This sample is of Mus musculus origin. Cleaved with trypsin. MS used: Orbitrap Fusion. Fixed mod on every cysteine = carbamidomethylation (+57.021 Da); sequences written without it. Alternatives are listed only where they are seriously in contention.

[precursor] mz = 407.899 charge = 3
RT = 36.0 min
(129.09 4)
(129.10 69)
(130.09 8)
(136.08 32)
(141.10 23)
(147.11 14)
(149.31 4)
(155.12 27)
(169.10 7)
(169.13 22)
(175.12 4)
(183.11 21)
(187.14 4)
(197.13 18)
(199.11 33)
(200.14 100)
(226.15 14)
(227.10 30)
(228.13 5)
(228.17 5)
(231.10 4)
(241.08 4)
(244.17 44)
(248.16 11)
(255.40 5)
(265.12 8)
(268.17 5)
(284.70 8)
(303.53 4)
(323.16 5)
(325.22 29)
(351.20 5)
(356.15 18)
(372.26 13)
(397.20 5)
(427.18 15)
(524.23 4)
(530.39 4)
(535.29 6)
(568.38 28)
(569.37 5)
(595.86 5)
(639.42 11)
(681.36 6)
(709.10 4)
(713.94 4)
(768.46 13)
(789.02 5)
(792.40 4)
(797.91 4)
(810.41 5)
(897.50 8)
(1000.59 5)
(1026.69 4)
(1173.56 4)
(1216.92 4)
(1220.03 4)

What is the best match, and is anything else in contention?
1) NIPEEAPVKPK (confidence 99%)

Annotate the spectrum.
* 129.10 = y1-H2O
* 130.09 = y1-NH3
* 147.11 = y1
* 200.14 = a2
* 226.15 = y2-H2O
* 228.13 = b2
* 244.17 = y2
* 268.17 = internal APV
* 284.70 = y5²⁺
* 325.22 = internal PVK
* 356.15 = internal PEE
* 372.26 = y3
* 427.18 = internal PEEA
* 524.23 = internal PEEAP
* 568.38 = y5
* 639.42 = y6
* 768.46 = y7
* 897.50 = y8

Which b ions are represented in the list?
b2.

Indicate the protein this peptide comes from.
NAD(P) transhydrogenase, mitochondrial (Nnt, Q61941), residues 443 to 453.

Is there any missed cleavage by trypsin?
No missed sites.